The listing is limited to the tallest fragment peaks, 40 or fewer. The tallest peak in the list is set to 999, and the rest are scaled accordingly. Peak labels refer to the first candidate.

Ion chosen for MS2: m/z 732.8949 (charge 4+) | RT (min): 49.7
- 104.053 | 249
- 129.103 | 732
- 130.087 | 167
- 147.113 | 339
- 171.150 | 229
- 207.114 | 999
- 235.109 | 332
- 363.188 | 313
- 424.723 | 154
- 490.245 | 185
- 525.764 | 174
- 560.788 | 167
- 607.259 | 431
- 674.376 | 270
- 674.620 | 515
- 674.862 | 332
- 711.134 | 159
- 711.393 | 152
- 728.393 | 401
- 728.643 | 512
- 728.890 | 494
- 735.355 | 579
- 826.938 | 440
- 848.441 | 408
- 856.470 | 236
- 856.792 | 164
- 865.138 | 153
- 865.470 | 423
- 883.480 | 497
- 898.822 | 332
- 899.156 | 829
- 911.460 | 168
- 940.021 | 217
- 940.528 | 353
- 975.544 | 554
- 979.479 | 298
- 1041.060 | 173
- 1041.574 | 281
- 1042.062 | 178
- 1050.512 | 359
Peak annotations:
  147.11 y1
  363.19 y3
  607.26 y5
  735.36 y6
  848.44 y7
  424.72 y7++
  979.48 y8
  490.25 y8++
  1050.51 y9
  525.76 y9++
  865.14 y22+++
  898.82 y23+++
  711.13 y24++++
  235.11 b2
  826.94 b14++
  883.48 b15++
  940.02 b16++
  975.54 b17++
  1041.06 b18++
  129.10 y1-H2O
  130.09 y1-NH3
  207.11 a2
  728.39 p-H2O++++
  728.64 p-NH3++++
  104.05 immonium M
  728.89 p-NH3++++ isotope
  865.47 y22+++ isotope
  899.16 y23+++ isotope
  940.53 b16++ isotope
Match: SFTTNKYLLERGLELLAMLKEDSEK [good, 90%]
Modified residues: none
Elemental formula: C130H214N32O42S
Theoretical neutral mass: 2927.5314 Da
Error: +6.5 ppm
Bonds covered: 12 of 24
Residues whose order the peaks leave open: T4-E14, E21-D22, S23-E24

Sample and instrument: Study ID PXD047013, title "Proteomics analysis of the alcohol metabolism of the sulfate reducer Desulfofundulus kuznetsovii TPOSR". Source species: Desulfofundulus sp. TPOSR. Conditions of this sample: strain: TPOSR (DSM 110707); genome: GCF_011393055.1; material: cells; treatment: lactate (20 mM) as electron donor; time: mid-exponential phase. Digestion protease: trypsin. For these measurements the instrument was Orbitrap Exploris 480 and fragmentation was done by HCD.